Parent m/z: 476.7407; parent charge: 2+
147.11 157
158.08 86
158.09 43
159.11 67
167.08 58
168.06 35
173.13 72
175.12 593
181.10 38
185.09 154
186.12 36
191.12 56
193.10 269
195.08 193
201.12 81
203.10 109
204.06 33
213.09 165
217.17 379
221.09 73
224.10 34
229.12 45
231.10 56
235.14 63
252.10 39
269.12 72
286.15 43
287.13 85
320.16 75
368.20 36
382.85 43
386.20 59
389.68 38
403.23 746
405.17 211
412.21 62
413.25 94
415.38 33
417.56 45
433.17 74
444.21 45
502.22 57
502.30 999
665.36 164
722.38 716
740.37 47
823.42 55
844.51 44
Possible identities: {"ETGYVVER": "firm"}
Molecular formula: C41H65N11O15
Mass error: +0.7 ppm
Bonds covered: 6 of 7
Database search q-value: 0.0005
From protein: Bcl-2-associated transcription factor 1 (BCLAF1, Q9NYF8)
Protein positions: 463-470
Precursor neutral mass: 951.467 Da
Fragment annotation:
mz,ion
158.09,y1-NH3
175.12,y1
193.10,int(GY-CO)
201.12,int(VE-CO)
203.10,a2
213.09,b2-H2O
221.09,int(GY)
229.12,int(VE)
231.10,b2
286.15,y2-H2O
287.13,y2-NH3
320.16,int(GYV)
386.20,y3-NH3
403.23,y3
412.21,y7 2+
433.17,b4-H2O
502.30,y4
665.36,y5
722.38,y6

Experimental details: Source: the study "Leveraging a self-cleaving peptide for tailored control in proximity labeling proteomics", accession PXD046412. The sample was obtained from Homo sapiens. Experimental condition: material: cells; extract: streptavidin pull-down of biotinylated proteins. The protein sample was treated with trypsin for digestion. Mass spectrometer used: Q Exactive HF. Peaks come from MaxQuant's processed lists, in which most multiply charged fragments are given as 1+.